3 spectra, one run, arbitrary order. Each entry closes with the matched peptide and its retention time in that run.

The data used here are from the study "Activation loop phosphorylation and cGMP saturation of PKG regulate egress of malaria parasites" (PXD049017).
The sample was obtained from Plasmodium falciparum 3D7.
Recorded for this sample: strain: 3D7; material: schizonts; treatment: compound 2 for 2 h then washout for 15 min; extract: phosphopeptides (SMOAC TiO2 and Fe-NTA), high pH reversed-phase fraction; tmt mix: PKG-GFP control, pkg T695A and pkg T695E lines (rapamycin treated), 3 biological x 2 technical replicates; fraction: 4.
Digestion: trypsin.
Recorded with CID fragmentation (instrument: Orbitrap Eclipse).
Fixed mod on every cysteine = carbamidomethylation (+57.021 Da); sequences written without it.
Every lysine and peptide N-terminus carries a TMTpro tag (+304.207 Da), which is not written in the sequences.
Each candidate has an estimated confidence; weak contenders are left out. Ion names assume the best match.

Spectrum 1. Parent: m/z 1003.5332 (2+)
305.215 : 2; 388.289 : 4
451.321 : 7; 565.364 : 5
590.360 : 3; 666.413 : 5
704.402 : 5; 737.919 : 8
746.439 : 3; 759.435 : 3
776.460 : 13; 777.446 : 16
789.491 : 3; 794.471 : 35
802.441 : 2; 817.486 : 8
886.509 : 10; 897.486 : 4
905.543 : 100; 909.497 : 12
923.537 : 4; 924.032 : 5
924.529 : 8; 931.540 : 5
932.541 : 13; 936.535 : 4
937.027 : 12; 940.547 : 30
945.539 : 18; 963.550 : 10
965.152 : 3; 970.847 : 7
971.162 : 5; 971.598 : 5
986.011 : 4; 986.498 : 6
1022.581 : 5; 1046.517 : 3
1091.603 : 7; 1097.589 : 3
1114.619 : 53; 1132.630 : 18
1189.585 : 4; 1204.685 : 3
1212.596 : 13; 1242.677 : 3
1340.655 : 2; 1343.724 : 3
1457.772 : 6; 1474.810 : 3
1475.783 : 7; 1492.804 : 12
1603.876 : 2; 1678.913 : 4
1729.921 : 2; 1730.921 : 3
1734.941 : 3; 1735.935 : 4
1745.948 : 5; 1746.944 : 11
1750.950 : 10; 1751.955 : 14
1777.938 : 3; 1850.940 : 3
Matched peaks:
- intact tag, 305.215
- y1, 451.321
- y2, 565.364
- b2, 590.360
- y3, 666.413
- b3, 704.402
- y10-98^2, 737.919
- y4-18, 776.460
- y4-17, 777.446
- a4, 789.491
- y4, 794.471
- b4, 817.486
- b5-98, 886.509
- y5, 909.497
- y6, 1022.581
- y7-98, 1091.603
- b7-98, 1114.619
- y7, 1189.585
- y8-98, 1204.685
- b7, 1212.596
- b8-98, 1242.677
- b8, 1340.655
- b9-98, 1343.724
- b10-98, 1457.772
Candidate: ERNIS(ph)IDQTNK (prob. 99%)
Elution time: 47.7 minutes

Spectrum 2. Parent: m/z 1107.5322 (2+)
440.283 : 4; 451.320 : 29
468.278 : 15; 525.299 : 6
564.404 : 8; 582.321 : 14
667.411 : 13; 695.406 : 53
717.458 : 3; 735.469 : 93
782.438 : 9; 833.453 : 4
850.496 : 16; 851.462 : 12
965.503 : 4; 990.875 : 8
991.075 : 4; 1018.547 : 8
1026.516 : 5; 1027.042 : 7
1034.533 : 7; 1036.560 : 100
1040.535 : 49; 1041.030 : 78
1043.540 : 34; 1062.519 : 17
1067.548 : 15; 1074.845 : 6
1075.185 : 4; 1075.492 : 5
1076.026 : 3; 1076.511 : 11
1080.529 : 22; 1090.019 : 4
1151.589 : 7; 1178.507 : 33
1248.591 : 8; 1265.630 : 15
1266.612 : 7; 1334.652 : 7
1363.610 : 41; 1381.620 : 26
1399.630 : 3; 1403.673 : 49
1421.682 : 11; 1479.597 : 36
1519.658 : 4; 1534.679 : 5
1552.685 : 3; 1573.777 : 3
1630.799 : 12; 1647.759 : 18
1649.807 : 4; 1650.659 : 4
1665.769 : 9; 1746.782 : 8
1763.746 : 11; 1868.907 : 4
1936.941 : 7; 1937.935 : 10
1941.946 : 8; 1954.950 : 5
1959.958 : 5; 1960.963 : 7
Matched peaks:
- a1, 440.283
- y1, 451.320
- b1, 468.278
- b2, 525.299
- y2, 564.404
- b3, 582.321
- a4, 667.411
- b4, 695.406
- y4-18, 717.458
- y4, 735.469
- b5, 782.438
- y5, 850.496
- b6-98, 851.462
- b7-98, 965.503
- y7-18, 1018.547
- y7, 1036.560
- b8-98, 1080.529
- y8, 1151.589
- b8, 1178.507
- y9, 1265.630
- y10-98, 1334.652
- b11-98, 1381.620
- y11-98, 1421.682
- b11, 1479.597
- y11, 1519.658
- b13-98, 1552.685
- b13, 1650.659
- b14-98, 1665.769
- y14, 1746.782
- b14, 1763.746
Candidate: YGGISS(ph)NDGEDGNIK (prob. 99%)
Elution time: 73.4 minutes

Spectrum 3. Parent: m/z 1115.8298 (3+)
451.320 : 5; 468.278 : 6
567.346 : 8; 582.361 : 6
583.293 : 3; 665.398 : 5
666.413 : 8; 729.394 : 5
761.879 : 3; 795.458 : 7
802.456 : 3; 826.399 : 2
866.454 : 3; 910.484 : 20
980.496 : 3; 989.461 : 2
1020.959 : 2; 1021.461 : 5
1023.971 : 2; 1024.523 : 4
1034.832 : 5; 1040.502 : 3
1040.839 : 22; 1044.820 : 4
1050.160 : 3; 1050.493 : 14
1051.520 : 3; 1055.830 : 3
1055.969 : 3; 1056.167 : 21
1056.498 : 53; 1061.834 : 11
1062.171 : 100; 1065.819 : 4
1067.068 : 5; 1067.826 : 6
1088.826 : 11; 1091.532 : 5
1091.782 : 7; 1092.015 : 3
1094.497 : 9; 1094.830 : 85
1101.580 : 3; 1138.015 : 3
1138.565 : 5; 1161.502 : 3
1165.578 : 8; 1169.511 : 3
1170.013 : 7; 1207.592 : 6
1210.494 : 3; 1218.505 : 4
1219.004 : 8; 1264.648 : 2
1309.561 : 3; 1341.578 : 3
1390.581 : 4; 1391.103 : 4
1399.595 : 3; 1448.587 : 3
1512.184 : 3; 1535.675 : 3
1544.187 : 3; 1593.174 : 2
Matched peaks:
- y1, 451.320
- b1, 468.278
- b2, 567.346
- y2, 582.361
- y7^2, 583.293
- y3-64, 665.398
- b3, 666.413
- y3, 729.394
- b4, 795.458
- y4-64, 802.456
- y4, 866.454
- b5, 910.484
- y5, 980.496
- y14^2, 1020.959
- y14^2 M+1, 1021.461
- b6, 1024.523
- parent-64^3, 1094.497
- y7-64, 1101.580
- b7, 1138.565
- y7, 1165.578
- y17-98^2, 1169.511
- y17-98^2 M+1, 1170.013
- b8-98, 1207.592
- y17^2, 1218.505
- y17^2 M+1, 1219.004
- y8, 1264.648
Candidate: YVVEDNNS(ph)NM(ox)EEEQVNANHM(ox)MK (prob. 95%)
Elution time: 63.4 minutes